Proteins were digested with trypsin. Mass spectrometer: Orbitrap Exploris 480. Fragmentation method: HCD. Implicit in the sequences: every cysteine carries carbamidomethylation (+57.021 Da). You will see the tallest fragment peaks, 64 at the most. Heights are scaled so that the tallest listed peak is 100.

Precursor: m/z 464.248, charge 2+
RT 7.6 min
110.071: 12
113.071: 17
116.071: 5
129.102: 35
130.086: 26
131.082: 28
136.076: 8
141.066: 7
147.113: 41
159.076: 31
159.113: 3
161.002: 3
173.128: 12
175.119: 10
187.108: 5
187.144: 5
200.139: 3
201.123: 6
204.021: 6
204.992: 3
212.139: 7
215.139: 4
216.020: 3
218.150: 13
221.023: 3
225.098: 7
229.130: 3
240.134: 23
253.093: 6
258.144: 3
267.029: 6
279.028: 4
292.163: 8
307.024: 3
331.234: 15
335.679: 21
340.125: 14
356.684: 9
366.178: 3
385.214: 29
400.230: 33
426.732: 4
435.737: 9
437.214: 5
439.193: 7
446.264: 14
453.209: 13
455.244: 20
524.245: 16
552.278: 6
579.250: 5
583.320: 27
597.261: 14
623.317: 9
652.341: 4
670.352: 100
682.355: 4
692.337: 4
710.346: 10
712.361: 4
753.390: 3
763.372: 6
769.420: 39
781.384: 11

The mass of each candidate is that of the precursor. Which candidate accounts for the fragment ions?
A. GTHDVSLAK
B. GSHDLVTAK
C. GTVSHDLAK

C.

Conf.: confident
Ion assignments:
670.352	y_6
147.113	y_1
769.420	y_7
129.102	y_1-H2O
159.076	b_2
385.214	y_7++
131.082	a_2
583.320	y_5
130.086	y_1-NH3
240.134	b_3-H2O
335.679	y_6++
455.244	p-H2O++
331.234	y_3
340.125	int SHD
446.264	y_4
597.261	b_6
218.150	y_2
453.209	int SHDL
110.071	H immonium
781.384	b_8
710.346	b_7
435.737	y_8++
292.163	y_5++
439.193	int VSHD
141.066	b_2-H2O
225.098	int SH
763.372	b_8-H2O
253.093	int HD
201.123	y_2-NH3
187.108	int VS
437.214	int HDLA
579.250	b_6-H2O
692.337	b_7-H2O
426.732	y_8-H2O++
682.355	a_7
652.341	y_6-H2O
200.139	y_2-H2O
258.144	b_3
366.178	int HDL
753.390	a_8
159.113	int VS-CO